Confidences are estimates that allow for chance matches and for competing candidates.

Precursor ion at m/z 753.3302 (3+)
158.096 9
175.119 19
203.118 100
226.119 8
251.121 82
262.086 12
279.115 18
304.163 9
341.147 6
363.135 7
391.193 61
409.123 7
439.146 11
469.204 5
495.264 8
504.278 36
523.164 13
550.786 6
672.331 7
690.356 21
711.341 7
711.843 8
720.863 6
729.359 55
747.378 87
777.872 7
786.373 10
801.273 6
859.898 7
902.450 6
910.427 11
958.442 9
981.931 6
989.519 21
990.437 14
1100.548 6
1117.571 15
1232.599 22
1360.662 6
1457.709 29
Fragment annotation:
175.119: y1 +R
304.163: y2 +E
391.193: y3 +S
504.278: y4 +I
690.356: y5 +W
747.378: y6 +G
989.519: y7 +K[GG]
495.264: y7++
1117.571: y8 +Q
1232.599: y9 +D
1360.662: y10 +Q
1457.709: y11 +P
729.359: y11++
786.373: y12++ +N
859.898: y13++ +M[Oxidation]
910.427: y14++ +T
990.437: y15++ +C[Carbamidomethyl]
279.115: b2 +FM
439.146: b3 +C[Carbamidomethyl]
801.273: b6 +TM[Oxidation]N
1100.548: y8-NH3
777.872: y12-NH3++
958.442: y15-CH4SO++
981.931: y15-NH3++
251.121: a2
226.119: internal-PQ
262.086: internal-C[Carbamidomethyl]T
341.147: internal-PQD
363.135: internal-TM[Oxidation]N
409.123: internal-C[Carbamidomethyl]TM[Oxidation]
469.204: internal-PQDQ
523.164: internal-C[Carbamidomethyl]TM[Oxidation]N
711.341: internal-PQDQK[GG]
Match: FMC[Carbamidomethyl]TM[Oxidation]NPQDQK[GG]GWISER
Confidence in the match: high, 99%
Chemical formula: C94H144N28O31S3 | Calculated monoisotopic mass: 2256.9714 Da | Explained intensity: 82% | Bond coverage: 15 of 16 | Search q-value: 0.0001 | Source protein: E3 ubiquitin-protein ligase RNF213 (Rnf213, E9Q555) | Position in protein: 1286-1302 | Species: Mus musculus | Neutral mass: 2256.969 Da | Order taken from the database: F1-M2

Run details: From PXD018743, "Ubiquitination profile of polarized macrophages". Species: Mus musculus. The sample: material: macrophages; treatment: lipopolysaccharide; extract: K-ε-GG ubiquitin remnant peptide enrichment. Cleavage enzyme: trypsin. Note that the data were acquired on Q Exactive with HCD fragmentation.